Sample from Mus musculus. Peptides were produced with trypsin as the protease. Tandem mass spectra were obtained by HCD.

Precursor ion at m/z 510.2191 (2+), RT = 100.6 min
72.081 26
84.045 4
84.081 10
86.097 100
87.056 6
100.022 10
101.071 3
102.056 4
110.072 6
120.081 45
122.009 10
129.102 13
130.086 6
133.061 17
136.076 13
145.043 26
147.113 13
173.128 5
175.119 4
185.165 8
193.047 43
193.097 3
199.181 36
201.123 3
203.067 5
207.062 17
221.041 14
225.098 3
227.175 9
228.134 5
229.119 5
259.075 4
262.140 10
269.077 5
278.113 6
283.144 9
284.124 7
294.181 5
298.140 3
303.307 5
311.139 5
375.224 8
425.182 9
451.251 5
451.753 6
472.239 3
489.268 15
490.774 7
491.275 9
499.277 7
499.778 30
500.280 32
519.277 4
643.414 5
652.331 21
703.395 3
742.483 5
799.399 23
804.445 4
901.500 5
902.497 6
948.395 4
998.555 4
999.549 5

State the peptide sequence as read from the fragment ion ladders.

Neutral mass 1018.424 Da (precursor m/z 510.2191, 2+).

The y series is read from the C-terminus and starts from water plus a proton (19.018):
y1 147.113: +128.095 = K
y2 262.140: +115.027 = D
y3 375.224: +113.084 = L/I
y4 489.268: +114.044 = N
y5 652.331: +163.063 = Y
y6 799.399: +147.068 = F
y7 948.395: +148.996 = C(+45.99)
Taking the last y ion from MH+ leaves 71.04 = A

The matching peptide is AC(mmts)FYNLDK; 1018.425 Da is its calculated mass. Caveat: nothing in these steps tells L from I.

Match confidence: secure, 99%
Annotated peaks:
- 86.10: immonium L/I
- 120.08: immonium F
- 193.05: a2
- 799.40: y6
- 652.33: y5
- 489.27: y4
- 221.04: b2
- 129.10: y1-H2O
- 136.08: immonium Y
- 147.11: y1
- 262.14: y2
- 84.08: immonium K-NH3
- 425.18: internal FYN
- 283.14: internal FY-CO
- 375.22: y3
- 87.06: immonium N
- 278.11: internal YN
- 130.09: y1-NH3
- 229.12: internal LD
- 228.13: internal NL
- 311.14: internal FY
- 948.40: y7
- 472.24: y4-NH3
- 201.12: internal LD-CO